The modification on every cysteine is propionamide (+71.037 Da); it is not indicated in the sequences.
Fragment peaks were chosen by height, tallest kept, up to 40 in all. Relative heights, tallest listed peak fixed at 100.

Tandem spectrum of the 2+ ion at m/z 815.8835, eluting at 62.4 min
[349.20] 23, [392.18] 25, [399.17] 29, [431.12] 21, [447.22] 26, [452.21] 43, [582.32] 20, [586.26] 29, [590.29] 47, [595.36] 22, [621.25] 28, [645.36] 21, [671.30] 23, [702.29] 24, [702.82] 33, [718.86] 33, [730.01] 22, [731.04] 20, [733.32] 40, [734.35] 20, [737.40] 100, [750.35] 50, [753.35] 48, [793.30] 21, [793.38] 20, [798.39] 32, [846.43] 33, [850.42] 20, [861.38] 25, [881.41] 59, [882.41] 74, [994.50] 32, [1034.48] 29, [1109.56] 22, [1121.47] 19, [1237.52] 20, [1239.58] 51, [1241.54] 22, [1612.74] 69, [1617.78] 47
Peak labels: 392.18 -> b3+ | 590.29 -> y5+ | 733.32 -> b6-NH3+ | 734.35 -> y12++ | 750.35 -> b6+ | 753.35 -> y6+ | 861.38 -> b7-NH3+ | 881.41 -> y7+ | 994.50 -> y8+ | 1239.58 -> y10+
Likeliest peptide: YDIMNLQYTEANR (99%)
Bond coverage: 6 of 12
Taxon: Homo sapiens
Neutral mass: 1629.752 Da

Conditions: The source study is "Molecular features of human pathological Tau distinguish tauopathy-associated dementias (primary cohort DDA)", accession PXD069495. Species of origin: Homo sapiens. Experimental condition: material: cerebral cortex; clinical group: Alzheimer disease; extract: sarkosyl-insoluble fraction. enzyme=trypsin. Instrument for these spectra: timsTOF Pro.